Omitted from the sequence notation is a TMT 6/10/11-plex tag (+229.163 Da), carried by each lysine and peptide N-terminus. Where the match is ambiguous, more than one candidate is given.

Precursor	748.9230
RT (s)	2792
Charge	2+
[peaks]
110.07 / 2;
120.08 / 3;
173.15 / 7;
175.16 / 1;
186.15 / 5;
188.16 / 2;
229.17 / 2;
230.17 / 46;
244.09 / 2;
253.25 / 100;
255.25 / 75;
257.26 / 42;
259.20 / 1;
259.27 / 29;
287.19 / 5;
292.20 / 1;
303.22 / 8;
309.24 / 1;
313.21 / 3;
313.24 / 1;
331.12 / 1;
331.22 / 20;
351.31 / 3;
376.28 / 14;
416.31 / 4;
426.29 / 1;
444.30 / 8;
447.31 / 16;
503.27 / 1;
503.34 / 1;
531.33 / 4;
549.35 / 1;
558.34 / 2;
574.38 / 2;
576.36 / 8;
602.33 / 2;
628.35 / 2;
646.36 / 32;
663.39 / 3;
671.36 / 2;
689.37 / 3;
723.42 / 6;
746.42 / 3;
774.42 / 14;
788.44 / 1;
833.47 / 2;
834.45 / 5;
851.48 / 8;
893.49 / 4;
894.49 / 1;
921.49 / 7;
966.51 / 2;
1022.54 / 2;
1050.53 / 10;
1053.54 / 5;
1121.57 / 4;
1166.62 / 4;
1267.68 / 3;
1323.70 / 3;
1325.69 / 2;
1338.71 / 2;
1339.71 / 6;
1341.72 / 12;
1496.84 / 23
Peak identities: y1 +K at 376.28 | y2 +A at 447.31 | y3 +E at 576.36 | y4 +F at 723.42 | y5 +Q at 851.48 | y6 +D at 966.51 | y7 +S at 1053.54 | y8 +L at 1166.62 | b1 +T at 331.22 | b2 +L at 444.30 | b3 +S at 531.33 | b4 +D at 646.36 | b5 +Q at 774.42 | b6 +F at 921.49 | b7 +E at 1050.53 | b8 +A at 1121.57 | y3-H2O at 558.34 | y5-H2O at 833.47 | y5-NH3 at 834.45 | b2-H2O at 426.29 | b4-H2O at 628.35 | a1 at 303.22 | a2 at 416.31 | a3 at 503.34 | a5 at 746.42 | a6 at 893.49 | a7 at 1022.54 | precursor at 1496.84 | internal SDQ at 331.12 | immonium F at 120.08 | cleaved tag at 230.17
Best hit: TLSDQFEAK - almost certain, 99%
Chemical formula: C61[13C]8H111N13[15N]2O21 | Calculated mass: 1495.8288 Da | Share of listed intensity explained: 45% | Order not fixed by the main ion series: none

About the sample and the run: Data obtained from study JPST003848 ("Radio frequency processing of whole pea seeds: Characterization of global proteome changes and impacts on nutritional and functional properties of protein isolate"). Sample source (organism): Lathyrus oleraceus subsp. oleraceus. The protease here was trypsin. MS instrument: Q Exactive.